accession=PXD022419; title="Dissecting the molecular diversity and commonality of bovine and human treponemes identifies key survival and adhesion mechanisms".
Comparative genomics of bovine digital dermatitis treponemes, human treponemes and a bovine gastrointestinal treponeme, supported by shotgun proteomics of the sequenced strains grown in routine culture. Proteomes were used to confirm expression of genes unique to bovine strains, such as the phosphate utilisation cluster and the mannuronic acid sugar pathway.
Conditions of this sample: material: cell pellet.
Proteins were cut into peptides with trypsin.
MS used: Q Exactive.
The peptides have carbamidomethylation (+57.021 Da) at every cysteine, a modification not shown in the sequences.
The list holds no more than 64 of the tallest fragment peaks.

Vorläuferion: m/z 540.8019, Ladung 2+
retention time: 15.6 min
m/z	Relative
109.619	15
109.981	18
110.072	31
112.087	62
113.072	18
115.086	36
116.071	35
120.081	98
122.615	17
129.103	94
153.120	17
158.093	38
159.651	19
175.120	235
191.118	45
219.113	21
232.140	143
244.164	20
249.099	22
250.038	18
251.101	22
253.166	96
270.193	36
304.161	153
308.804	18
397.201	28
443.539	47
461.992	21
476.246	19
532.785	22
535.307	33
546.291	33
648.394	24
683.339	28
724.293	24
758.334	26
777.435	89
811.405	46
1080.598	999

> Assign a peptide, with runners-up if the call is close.
IRQHLEER [high]

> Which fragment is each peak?
* 175.12 = y1
* 304.16 = y2
* 253.17 = b2-NH3
* 777.44 = b6
* 112.09 = imm(R-NH3)
* 811.41 = y6
* 158.09 = y1-NH3
* 270.19 = b2
* 535.31 = b4
* 546.29 = y4
* 110.07 = imm(H)
* 397.20 = y6-H2O++
* 683.34 = y5
* 648.39 = b5